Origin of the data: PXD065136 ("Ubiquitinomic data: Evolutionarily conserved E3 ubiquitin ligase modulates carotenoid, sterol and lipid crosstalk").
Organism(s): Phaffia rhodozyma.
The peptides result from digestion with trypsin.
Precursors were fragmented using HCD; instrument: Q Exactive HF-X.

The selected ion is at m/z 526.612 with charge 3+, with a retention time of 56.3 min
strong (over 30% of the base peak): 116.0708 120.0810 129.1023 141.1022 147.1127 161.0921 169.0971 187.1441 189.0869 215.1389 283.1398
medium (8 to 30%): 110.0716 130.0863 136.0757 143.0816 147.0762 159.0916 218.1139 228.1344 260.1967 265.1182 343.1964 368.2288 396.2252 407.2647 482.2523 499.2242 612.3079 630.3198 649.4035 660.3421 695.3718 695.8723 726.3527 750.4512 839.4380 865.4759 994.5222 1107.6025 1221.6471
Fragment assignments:
| m/z | ion |
|---|---|
| 161.0921 | a2 |
| 189.0869 | b2 |
| 147.1127 | y1 |
| 283.1398 | int PAN |
| 129.1023 | y1-H2O |
| 169.0971 | int PA |
| 120.0810 | Imm-F |
| 141.1022 | int PA-CO |
| 994.5222 | y7 |
| 130.0863 | y1-NH3 |
| 865.4759 | y6 |
| 695.8723 | y11++ isotope |
| 407.2647 | y3 |
| 695.3718 | y11++ |
| 396.2252 | int PANL |
| 1221.6471 | y9 |
| 228.1344 | int NL |
| 750.4512 | y5 |
| 649.4035 | y4 |
| 1107.6025 | y8 |
| 260.1967 | y2 |
Likeliest peptide: TSPANLEDTK(gg)FIK
Match confidence: 99%
Runners-up: none close
Modifications: a diglycine remnant of ubiquitin on K10 | Formula: C69H112N18O24 | Calculated monoisotopic mass: 1576.8097 Da | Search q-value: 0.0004 | Source protein: Nucleoside diphosphate-sugar hydrolase of the MutT (NUDIX) family (A0A0F7SV52) | Location: 14-26 | Protein's organism: Phaffia rhodozyma | Stretches of unproven order: T1-S2, P3-A4